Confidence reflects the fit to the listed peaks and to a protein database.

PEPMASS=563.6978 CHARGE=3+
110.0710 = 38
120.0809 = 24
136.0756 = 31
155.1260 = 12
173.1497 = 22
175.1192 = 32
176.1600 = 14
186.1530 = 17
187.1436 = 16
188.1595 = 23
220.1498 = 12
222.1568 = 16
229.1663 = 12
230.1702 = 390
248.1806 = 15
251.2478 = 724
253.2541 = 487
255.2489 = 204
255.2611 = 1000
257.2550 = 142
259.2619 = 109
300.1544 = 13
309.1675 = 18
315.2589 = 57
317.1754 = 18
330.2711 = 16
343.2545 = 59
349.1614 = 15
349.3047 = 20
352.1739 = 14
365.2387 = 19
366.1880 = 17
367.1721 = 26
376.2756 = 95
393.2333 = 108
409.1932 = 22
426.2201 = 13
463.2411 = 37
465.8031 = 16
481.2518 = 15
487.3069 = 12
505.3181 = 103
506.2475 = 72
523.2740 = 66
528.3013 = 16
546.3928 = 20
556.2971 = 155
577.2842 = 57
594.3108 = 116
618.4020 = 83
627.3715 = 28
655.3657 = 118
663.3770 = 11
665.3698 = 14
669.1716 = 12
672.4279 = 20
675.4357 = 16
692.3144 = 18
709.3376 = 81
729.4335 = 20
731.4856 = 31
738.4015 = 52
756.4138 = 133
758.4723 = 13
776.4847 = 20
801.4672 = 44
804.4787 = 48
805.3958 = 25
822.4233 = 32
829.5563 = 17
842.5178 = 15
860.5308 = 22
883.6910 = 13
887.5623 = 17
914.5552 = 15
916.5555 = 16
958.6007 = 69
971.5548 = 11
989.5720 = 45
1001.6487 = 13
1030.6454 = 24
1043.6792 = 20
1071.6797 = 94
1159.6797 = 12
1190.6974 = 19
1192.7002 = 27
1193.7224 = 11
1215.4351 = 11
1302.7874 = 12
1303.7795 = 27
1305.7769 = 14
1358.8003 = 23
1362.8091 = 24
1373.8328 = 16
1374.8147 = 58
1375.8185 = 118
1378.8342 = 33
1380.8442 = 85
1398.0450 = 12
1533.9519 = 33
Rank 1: [TMT6plex]-IK[TMT6plex]EELIEK[TMT6plex] [0.90]
Elemental formula: C69[13C]12H140N13[15N]3O21
Mass error: +1.4 ppm
Explained intensity: 18%
Source protein: Pyruvate carboxylase (MGAL_10B041924, A0A8B6G4G5)
Position in protein: 556-563
Species: Mytilus galloprovincialis
Neutral mass: 1688.072 Da
Residues the ladder does not order: none
Fragment annotation: 230.1702 is intact tag, 315.2589 is a1, 343.2545 is b1, 376.2756 is y1, 487.3069 is y2-18, 505.3181 is y2, 618.4020 is y3, 731.4856 is y4, 829.5563 is b3, 842.5178 is y5-18, 860.5308 is y5, 958.6007 is b4, 971.5548 is y6-18, 989.5720 is y6, 1071.6797 is b5

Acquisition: The sample was obtained from Mytilus galloprovincialis. Digestion protease: trypsin. Spectra were acquired on LTQ Orbitrap Elite.